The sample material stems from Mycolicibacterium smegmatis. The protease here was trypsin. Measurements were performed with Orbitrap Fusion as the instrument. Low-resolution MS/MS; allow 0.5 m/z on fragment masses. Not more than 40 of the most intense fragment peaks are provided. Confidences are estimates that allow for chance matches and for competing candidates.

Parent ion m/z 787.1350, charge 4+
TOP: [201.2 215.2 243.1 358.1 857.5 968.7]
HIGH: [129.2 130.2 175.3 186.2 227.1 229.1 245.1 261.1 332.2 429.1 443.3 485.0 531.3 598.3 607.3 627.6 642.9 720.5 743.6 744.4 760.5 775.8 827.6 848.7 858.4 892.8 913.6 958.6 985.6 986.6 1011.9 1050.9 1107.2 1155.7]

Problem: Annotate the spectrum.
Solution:
261.1: y3
332.2: y4
607.3: y6
720.5: y7
857.5: y8
985.6: y9
1155.7: y11
1050.9: y20++
1107.2: y21++
848.7: y24+++
892.8: y25+++
968.7: y27+++
243.1: b2
358.1: b3
129.2: y1-H2O
186.2: y2-H2O
913.6: y17-H2O++
215.2: a2
443.3: y5-NH3 or a4
642.9: y12++ or b12-H2O++
858.4: y8 iso1
986.6: y9 iso1

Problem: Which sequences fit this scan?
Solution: IEDLMSDELGKADELMAEAVQHLFQAGGK
Probability: 0.99

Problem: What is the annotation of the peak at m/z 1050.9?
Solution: m/z 1050.9, ion y20++, the last 20 residues (GKADELMAEAVQHLFQAGGK), charge 2+.

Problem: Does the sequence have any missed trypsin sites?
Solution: 1 skipped, after K11.

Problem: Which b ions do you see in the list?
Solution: b2 and b3.

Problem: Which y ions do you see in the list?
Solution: y3, y4, y6, y7, y8, y9, y11, y20, y21, y24, y25 and y27.